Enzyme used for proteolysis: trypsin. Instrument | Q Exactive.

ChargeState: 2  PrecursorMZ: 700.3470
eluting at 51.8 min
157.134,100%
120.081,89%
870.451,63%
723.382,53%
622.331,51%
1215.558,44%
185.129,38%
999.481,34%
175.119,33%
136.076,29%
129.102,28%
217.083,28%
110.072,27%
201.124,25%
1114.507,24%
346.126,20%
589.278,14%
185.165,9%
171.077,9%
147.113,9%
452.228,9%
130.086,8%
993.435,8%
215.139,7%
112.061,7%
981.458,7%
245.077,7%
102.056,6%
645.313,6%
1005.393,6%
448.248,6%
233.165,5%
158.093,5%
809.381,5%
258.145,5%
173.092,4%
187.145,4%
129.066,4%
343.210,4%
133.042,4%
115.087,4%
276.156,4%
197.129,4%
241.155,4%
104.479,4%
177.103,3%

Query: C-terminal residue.
R (arginine).

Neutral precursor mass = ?
1398.679 Da = 2 × (m/z − 1.00728).

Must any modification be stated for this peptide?
No, there is none to report.

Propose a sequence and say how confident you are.
AITDEFTGLYNR
Confidence: very strong

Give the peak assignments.
imm(E) = 102.056, imm(F) = 120.081, imm(Y) = 136.076, a(2) = 157.134, y(1)-17 = 158.093, y(1) = 175.119, b(2) = 185.129, int IT-28 = 187.145, int IT-18 = 197.129, int IT = 215.139, int TD = 217.083, int DE = 245.077, int TDE = 346.126, y(3) = 452.228, y(5) = 622.331, y(6) = 723.382, y(7) = 870.451, y(8) = 999.481, y(9) = 1114.507, y(10) = 1215.558

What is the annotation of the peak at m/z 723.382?
m/z 723.382 is labelled y(6), which refers to the last 6 residues (TGLYNR), charge 1+.

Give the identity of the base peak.
The ion observed at m/z 157.134 is a(2). It represents the first 2 residues (AI), charge 1+, minus CO.

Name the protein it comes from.
diguanylate cyclase (TPE_0509, S5ZSE2, Treponema pedis), residues 162 to 173.

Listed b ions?
b2.